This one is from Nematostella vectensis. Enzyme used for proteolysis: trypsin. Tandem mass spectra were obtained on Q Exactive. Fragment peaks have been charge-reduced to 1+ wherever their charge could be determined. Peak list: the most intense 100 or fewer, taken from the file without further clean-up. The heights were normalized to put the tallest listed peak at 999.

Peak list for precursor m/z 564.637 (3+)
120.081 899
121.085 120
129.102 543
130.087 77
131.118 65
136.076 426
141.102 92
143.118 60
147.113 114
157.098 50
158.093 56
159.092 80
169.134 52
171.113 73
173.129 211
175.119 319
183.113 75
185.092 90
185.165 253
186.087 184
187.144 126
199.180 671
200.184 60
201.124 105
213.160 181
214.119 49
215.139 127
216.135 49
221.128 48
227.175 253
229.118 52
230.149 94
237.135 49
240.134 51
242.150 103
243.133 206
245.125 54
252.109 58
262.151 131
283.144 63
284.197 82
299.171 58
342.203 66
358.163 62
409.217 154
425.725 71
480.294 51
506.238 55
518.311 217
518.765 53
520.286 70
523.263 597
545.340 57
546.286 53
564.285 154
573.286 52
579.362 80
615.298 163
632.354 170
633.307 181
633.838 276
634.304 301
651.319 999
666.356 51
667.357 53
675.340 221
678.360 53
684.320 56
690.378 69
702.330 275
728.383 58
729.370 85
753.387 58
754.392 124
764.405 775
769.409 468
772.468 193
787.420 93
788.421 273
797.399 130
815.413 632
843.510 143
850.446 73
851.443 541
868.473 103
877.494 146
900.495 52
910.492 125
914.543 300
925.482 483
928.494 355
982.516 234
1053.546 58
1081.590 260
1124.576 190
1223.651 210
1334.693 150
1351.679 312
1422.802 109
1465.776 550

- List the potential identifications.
  LSKEDELLLQNFSR 99%

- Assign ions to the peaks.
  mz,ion
175.119,y1
262.151,y2
409.217,y3
523.263,y4
651.319,y5
764.405,y6
877.494,y7
201.124,b2
573.286,b5
702.330,b6
815.413,b7
928.494,b8
158.093,y1-17
245.125,y2-17
506.238,y4-17
633.307,y5-18
183.113,b2-18
684.320,b6-18
797.399,b7-18
910.492,b8-18
633.838,b11-17^2+
173.129,a2
787.420,a7
358.163,internal-DEL
120.081,F immonium
121.085,F immonium isotope

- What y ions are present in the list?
  y1, y2, y3, y4, y5, y6 and y7.